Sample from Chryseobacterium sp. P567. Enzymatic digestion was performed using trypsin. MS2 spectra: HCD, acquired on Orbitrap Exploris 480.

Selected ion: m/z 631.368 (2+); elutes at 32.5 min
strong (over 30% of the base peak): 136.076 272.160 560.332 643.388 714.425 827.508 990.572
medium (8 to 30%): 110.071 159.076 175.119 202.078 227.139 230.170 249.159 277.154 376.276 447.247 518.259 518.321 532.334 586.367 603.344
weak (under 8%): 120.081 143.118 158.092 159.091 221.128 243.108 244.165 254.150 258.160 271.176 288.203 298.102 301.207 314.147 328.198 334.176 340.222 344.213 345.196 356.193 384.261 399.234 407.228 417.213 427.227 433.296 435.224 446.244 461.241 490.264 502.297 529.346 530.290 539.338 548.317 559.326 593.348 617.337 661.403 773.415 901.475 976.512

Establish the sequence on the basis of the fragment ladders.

With m/z 631.368 and charge 2+, the precursor has a neutral mass of 1260.721 Da.

Take water plus a proton (19.018) as the start and read the y series from the C-terminus:
y1 175.119: +156.101 = R
y2 288.203: +113.084 = L/I
y(n) 529.346: +241.143 = possibly L/I + Q (order not shown)
y(n) 586.367: +57.021 = G
y(n) 643.388: +57.021 = G
y(n) 714.425: +71.037 = A
y(n) 827.508: +113.083 = L/I
y(n) 990.572: +163.064 = Y
Whole peptide (MH+) minus the last y ion: 271.16 = an unresolved gap

b ions: N-terminus first, starting mass one proton (1.007):
b2 159.076: +158.069 = possibly A + S, or G + T (order not shown)
b3 272.160: +113.084 = L/I
b4 435.224: +163.064 = Y

Sequence with mass gaps: <gap 158.069>LYLAGG<gap 241.143>LR. Read L as L or I.

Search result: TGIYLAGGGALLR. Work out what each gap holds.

TG weighs 158.069, for the gap of 158.069.
GAL weighs 241.143, for the gap of 241.143.
The peptide's calculated mass is 1260.719 Da.

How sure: confident
Labelled peaks: imm(Y) (136.076); y1-NH3+ (158.092); b2+ (159.076); y1+ (175.119); internal AGGG (243.108); a3+ (244.165); internal IY-CO (249.159); b3-H2O+ (254.150); y2-NH3+ (271.176); b3+ (272.160); internal IY (277.154); y2+ (288.203); internal GIY (334.176); y3-NH3+ (384.261); a4+ (407.228); b4-H2O+ (417.213); b4+ (435.224); y5+ (529.346); y6+ (586.367); y7+ (643.388); y8+ (714.425); y9+ (827.508); y10+ (990.572)